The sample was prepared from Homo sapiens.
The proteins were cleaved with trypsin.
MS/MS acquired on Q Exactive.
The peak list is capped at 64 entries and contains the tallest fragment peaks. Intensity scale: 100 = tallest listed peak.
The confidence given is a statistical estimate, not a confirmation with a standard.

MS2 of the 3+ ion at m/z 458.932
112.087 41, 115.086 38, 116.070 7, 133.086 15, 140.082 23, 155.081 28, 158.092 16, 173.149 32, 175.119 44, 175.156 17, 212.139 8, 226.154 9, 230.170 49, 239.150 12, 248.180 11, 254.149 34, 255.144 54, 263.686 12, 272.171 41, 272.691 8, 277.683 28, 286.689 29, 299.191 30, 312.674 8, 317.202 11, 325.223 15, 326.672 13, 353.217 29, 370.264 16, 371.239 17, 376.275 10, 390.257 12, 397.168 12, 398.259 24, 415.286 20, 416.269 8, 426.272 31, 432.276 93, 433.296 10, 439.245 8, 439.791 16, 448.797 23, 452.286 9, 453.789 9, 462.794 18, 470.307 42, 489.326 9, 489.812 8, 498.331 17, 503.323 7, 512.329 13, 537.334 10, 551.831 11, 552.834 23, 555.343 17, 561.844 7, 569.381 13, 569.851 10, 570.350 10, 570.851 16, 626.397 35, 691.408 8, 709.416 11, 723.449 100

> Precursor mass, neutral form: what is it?
It comes to 1373.774 Da, via (m/z − 1.00728) × 3.

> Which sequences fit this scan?
[TMT6plex]-S[Phospho]VRPGVVVPR
Match probability: 99%
Alternative assignments: none found

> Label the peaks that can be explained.
immonium R-NH3 (112.087); y1-NH3 (158.092); y1 (175.119); whole tag (230.170); int. PGV (254.149); y2-NH3 (255.144); y2 (272.171); b3-H3PO4++ (277.683); b3++ (326.672); int. PGVV (353.217); y3 (371.239); b1 (397.168); b2-H3PO4 (398.259); prec-H3PO4+++ (426.272); int. PGVVV (452.286); b7-H3PO4++ (453.789); y4 (470.307); y9++ (489.812); b8-H3PO4++ (503.323); y5 (569.381); y6 (626.397); y7 (723.449)

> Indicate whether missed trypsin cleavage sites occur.
None.